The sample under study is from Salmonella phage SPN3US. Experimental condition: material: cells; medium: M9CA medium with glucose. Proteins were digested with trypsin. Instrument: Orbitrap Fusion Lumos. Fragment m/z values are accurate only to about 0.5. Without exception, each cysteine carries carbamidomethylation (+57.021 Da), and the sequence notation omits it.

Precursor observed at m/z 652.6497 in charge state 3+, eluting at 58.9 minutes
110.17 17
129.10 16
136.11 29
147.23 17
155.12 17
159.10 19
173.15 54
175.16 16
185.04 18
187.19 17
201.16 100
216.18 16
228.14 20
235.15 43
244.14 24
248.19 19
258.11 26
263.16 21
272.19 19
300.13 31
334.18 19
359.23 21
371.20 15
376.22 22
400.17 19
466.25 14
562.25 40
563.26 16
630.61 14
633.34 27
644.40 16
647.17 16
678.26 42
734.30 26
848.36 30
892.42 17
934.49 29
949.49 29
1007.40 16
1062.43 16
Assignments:
ion	m/z
y1-H2O	129.10
imm. Y	136.11
y1	147.23
imm. W	159.10
a2	173.15
b2	201.16
y2	248.19
a3	272.19
b3	300.13
y3-NH3	359.23
y3	376.22
b9-H2O++	466.25
y4	562.25
y4 13C	563.26
y5	633.34
y6	734.30
y8	892.42
b9	949.49
y9	1007.40
Proposed peptide: AEVYALNTSDGTTAWQTK
Conf.: confident
Modified residues: none; Matched intensity: 54%; Stretches of unproven order: A1-E2, Y4-S9, G11-T12